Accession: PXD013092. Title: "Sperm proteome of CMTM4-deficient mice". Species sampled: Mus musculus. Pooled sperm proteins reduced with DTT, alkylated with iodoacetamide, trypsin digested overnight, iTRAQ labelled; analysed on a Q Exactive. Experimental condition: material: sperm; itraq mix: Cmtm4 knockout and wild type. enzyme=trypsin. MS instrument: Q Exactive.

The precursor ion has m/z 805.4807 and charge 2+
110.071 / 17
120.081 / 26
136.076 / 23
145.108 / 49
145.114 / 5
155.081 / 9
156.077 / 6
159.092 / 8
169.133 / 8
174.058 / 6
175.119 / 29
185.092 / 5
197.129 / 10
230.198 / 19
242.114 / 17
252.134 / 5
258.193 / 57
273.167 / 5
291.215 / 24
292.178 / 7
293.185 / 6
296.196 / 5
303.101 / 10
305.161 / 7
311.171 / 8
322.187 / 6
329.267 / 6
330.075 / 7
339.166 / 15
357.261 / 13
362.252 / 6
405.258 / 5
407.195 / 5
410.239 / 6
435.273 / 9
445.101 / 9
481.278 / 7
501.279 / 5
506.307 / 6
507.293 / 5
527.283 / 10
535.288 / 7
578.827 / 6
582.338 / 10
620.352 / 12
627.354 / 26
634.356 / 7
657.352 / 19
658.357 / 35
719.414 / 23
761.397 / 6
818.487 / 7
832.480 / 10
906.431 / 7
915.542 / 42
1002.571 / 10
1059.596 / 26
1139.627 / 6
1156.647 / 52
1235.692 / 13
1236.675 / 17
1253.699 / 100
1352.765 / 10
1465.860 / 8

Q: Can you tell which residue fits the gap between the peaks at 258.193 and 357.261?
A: Gap 99.068: valine (V), residue mass 99.068.

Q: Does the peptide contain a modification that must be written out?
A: Yes, the peptide bears an iTRAQ 4-plex tag on the N-terminus.

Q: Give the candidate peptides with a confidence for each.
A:
1. (itraq4)-LVPPGSPVVNALFR (99%)

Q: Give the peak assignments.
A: 120.081 is immonium F; 145.108 is intact tag; 155.081 is int(PG); 169.133 is int(VP-CO); 175.119 is y1; 185.092 is int(SP); 197.129 is int(VP); 230.198 is a1; 242.114 is int(PGS); 252.134 is int(PPG); 258.193 is b1; 296.196 is int(PVV); 305.161 is y2-NH3; 322.187 is y2; 329.267 is a2; 339.166 is int(PPGS); 357.261 is b2; 410.239 is int(PVVN); 435.273 is y3; 481.278 is int(PVVNA); 506.307 is y4; 535.288 is int(PPGSPV); 578.827 is y11²⁺; 620.352 is y5; 627.354 is y12²⁺; 719.414 is y6; 818.487 is y7; 915.542 is y8; 1002.571 is y9; 1059.596 is y10; 1139.627 is y11-NH3; 1156.647 is y11; 1235.692 is y12-H2O; 1236.675 is y12-NH3; 1253.699 is y12; 1352.765 is y13

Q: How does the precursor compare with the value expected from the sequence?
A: The error is -0.3 ppm, given a calculated m/z of 805.4810.

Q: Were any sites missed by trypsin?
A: Count: 0.

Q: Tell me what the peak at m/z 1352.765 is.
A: The ion observed at m/z 1352.765 is y13. It represents the last 13 residues (VPPGSPVVNALFR), charge 1+.

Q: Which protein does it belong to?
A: Inositol-3-phosphate synthase 1 (Isyna1, Q9JHU9), residues 468 to 481.